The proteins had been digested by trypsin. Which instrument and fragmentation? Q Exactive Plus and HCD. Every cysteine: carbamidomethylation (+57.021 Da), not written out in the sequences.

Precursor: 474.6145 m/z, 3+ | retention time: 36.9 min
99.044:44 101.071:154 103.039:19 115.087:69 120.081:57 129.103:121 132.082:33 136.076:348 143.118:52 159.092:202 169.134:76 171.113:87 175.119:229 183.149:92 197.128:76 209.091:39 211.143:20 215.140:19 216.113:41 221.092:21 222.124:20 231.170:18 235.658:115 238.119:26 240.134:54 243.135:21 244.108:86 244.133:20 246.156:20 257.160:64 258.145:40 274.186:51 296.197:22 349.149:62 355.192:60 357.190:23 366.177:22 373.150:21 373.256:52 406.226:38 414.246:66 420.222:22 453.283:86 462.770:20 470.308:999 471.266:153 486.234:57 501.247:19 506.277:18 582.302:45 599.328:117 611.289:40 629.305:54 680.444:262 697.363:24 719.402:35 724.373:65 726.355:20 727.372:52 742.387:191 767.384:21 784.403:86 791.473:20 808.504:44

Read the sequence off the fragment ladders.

Taking the precursor at m/z 474.6145 with its charge of 3+, we get a neutral mass of 1420.822 Da.

y series, read from the C-terminus, starting from water plus a proton (19.018):
y1 175.119: +156.101 = R
y2 274.186: +99.067 = V
y3 373.256: +99.070 = V
y4 470.308: +97.052 = P
y6 680.444: +210.136 = a gap consistent with L/I + P
y7 808.504: +128.060 = Q
The gap from the last y ion to the whole peptide (MH+) is 613.32, which corresponds to a gap of unknown composition

b ladder, starting at 1.007 for a proton, read from the N-terminus:
b2 171.113: +170.106 = a gap consistent with A + V, or G + L/I
b3 357.190: +186.077 = W
b4 486.234: +129.044 = E
b6 742.387: +256.153 = a gap consistent with K + Q

The complement of y 808.504 lies 128.10 from b 486.234: K

From these steps alone: <170.106>WEKQ<210.136>PVVR.

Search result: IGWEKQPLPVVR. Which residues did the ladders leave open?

- IG: calculated 170.106, observed 170.106
- PL: calculated 210.137, observed 210.136
The peptide's calculated mass is 1420.819 Da.

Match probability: 99%
Ion assignments: imm Q = 101.071, a(2) = 143.118, imm W = 159.092, internal-PV-CO = 169.134, b(2) = 171.113, y(1) = 175.119, internal-PL-CO = 183.149, internal-PV = 197.128, internal-PL = 211.143, internal-GW-CO = 216.113, y(4)(2+) = 235.658, internal-EK-H2O = 240.134, internal-GW = 244.108, y(2)-NH3 = 257.160, internal-EK = 258.145, y(2) = 274.186, internal-PVV = 296.197, b(3) = 357.190, internal-GWE = 373.150, y(3) = 373.256, b(7)(2+) = 420.222, y(4)-NH3 = 453.283, y(4) = 470.308, b(4) = 486.234, internal-GWEK = 501.247, y(6) = 680.444, b(6)-H2O = 724.373, b(6) = 742.387, y(7)-NH3 = 791.473, y(7) = 808.504